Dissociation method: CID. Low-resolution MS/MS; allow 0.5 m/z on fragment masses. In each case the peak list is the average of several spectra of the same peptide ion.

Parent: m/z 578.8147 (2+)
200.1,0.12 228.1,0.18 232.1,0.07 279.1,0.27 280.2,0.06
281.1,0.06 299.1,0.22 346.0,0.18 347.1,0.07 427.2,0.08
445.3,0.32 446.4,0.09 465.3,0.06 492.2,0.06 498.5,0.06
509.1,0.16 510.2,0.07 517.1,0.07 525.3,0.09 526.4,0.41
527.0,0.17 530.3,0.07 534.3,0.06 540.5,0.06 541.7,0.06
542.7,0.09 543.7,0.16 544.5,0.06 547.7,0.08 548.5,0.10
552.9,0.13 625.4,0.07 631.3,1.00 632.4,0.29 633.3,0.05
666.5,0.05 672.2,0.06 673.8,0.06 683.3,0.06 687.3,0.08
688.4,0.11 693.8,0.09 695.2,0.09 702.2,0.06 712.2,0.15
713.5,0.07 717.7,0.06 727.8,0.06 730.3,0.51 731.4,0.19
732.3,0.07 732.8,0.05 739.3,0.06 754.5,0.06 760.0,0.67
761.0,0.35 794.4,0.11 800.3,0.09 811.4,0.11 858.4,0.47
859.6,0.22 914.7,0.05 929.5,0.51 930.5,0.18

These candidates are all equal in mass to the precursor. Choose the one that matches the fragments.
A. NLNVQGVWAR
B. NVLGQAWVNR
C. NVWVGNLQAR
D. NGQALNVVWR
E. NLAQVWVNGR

Candidate E.

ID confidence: 99%
Ion assignments:
  200.1 a2
  228.1 b2
  232.1 y2
  281.1 b3-H2O
  299.1 b3
  346.0 y3
  427.2 b4
  445.3 y4
  446.4 y4 isotope
  465.3 y8^2
  526.4 b5
  631.3 y5
  632.4 y5 isotope
  712.2 b6
  730.3 y6
  731.4 y6 isotope
  794.4 b7-NH3
  811.4 b7
  858.4 y7
  859.6 y7 isotope
  929.5 y8
  930.5 y8 isotope